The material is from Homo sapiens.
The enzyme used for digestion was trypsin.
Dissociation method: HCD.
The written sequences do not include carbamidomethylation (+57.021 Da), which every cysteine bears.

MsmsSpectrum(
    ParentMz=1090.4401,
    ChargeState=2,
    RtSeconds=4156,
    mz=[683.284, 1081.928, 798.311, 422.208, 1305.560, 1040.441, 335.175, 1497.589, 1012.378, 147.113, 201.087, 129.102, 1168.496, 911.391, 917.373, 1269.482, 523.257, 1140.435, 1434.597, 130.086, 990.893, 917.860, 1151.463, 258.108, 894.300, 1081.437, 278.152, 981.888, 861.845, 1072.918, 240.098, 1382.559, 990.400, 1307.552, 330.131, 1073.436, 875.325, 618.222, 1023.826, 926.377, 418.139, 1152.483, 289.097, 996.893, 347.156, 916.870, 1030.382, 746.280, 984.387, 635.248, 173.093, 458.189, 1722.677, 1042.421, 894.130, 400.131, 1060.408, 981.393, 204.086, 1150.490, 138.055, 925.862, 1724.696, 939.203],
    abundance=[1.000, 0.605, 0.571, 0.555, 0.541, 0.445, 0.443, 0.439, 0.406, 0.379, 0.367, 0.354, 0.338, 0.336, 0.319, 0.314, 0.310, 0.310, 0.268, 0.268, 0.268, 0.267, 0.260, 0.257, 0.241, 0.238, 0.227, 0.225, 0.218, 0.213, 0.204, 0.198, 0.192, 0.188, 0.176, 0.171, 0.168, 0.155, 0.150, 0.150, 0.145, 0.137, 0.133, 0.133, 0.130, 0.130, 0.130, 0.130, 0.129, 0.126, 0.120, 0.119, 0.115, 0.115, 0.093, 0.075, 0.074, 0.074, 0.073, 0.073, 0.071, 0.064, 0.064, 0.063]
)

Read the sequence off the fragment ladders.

At charge 2+, a precursor m/z of 1090.4401 gives a neutral mass of 2178.866 Da.

The y series is read from the C-terminus and starts from water plus a proton (19.018):
y1 147.113: +128.095 = K
y2 278.152: +131.039 = M
y3 335.175: +57.023 = G
y4 422.208: +87.033 = S
y5 523.257: +101.049 = T
y6 683.284: +160.027 = C(+57.02)
y7 798.311: +115.027 = D
y8 911.391: +113.080 = L/I
y9 1040.441: +129.050 = E
y10 1168.496: +128.055 = Q
y11 1305.560: +137.064 = H
y12 1434.597: +129.037 = E
y14 1722.677: +288.080 = a mass that would fit C(+57.02) + Q
The last y ion falls 457.20 short of MH+, which corresponds to a gap, not read here

b-ion series, N-terminus onward, starting at 1.007 (a proton):
b2 201.087: +200.080 = a mass that would fit A + E
b3 330.131: +129.044 = E
b4 458.189: +128.058 = Q
b5 618.222: +160.033 = C(+57.02)
b6 746.280: +128.058 = Q
b7 875.325: +129.045 = E
b8 1012.378: +137.053 = H
b9 1140.435: +128.057 = Q
b10 1269.482: +129.047 = E
b11 1382.559: +113.077 = L/I
b12 1497.589: +115.030 = D

What the steps support is [200.080]EQCQEHQELDCTSGMK; they leave the rest open. I and L are not distinguished.

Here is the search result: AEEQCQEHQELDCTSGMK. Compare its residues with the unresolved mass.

- AE: calculated 200.080, observed 200.080
Whole peptide: calculated 2178.862 Da, measured 2178.866.

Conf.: 99%
Annotated peaks: 147.113: y1; 278.152: y2; 335.175: y3; 422.208: y4; 523.257: y5; 683.284: y6; 798.311: y7; 911.391: y8; 1040.441: y9; 1168.496: y10; 1305.560: y11; 1434.597: y12; 1722.677: y14; 861.845: y14²⁺; 925.862: y15²⁺; 990.400: y16²⁺; 201.087: b2; 330.131: b3; 458.189: b4; 618.222: b5; 746.280: b6; 875.325: b7; 1012.378: b8; 1140.435: b9; 1269.482: b10; 635.248: b10²⁺; 1382.559: b11; 1497.589: b12; 129.102: y1-H2O; 130.086: y1-NH3; 1150.490: y10-H2O; 1151.463: y10-NH3; 916.870: y15-H2O²⁺; 917.373: y15-NH3²⁺; 981.393: y16-H2O²⁺; 981.888: y16-NH3²⁺; 173.093: a2; 984.387: a8; 1081.437: p-H2O²⁺; 1081.928: p-NH3²⁺; 240.098: internal EQ-H2O; 258.108: internal EQ; 289.097: internal QC; 400.131: internal EQC-H2O; 418.139: internal EQC; 990.893: y16²⁺+i